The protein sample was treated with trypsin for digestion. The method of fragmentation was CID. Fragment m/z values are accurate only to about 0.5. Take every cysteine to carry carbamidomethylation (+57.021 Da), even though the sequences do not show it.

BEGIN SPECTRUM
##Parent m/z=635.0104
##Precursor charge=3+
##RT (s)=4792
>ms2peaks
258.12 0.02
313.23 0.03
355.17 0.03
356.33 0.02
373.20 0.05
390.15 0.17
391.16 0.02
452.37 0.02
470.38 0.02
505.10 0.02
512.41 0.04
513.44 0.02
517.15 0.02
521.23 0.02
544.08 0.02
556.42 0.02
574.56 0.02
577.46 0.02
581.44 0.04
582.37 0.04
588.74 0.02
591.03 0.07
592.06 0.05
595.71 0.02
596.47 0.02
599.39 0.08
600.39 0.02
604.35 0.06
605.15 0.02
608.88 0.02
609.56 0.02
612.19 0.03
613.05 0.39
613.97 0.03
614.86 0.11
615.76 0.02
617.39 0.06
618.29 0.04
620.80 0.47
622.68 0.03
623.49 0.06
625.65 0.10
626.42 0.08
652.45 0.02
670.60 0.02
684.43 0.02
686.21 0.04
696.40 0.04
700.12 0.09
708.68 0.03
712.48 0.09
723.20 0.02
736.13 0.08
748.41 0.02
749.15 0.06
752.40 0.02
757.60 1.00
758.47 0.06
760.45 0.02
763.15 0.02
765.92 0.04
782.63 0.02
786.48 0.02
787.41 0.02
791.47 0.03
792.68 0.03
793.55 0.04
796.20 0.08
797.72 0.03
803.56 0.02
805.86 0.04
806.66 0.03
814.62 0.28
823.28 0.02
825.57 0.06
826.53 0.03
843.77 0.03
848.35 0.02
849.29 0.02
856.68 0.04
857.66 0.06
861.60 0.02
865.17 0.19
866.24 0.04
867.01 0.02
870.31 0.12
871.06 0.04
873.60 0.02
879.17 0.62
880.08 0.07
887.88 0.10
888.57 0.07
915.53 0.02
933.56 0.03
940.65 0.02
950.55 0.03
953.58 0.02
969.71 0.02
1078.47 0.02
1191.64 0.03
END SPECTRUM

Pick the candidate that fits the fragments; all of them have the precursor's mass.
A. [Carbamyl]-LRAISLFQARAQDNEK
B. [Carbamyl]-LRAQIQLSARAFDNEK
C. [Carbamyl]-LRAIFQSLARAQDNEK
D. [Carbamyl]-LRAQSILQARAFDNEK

D = [Carbamyl]-LRAQSILQARAFDNEK. Ion types: b and y; matched: 11 for A, 20 for B, 11 for C and 25 for D.

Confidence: 85%
Annotation:
  757.60 b13++
  879.17 b15++
  814.62 b14++
  865.17 y15-H2O++
  390.15 y3+
  870.31 b15-H2O++ or b15-NH3++
  712.48 b6+
  700.12 b12++
  796.20 y14++
  599.39 b5+
  591.03 b10++
  825.57 b7+
  373.20 y3-NH3+
  512.41 b4+
  696.40 y12++
  826.53 b7+ isotope
  1191.64 y10+
  950.55 y8+
  313.23 b2+
  760.45 y13++
  600.39 b5+ isotope
  953.58 b8+
  391.16 y3+ isotope
  513.44 b4+ isotope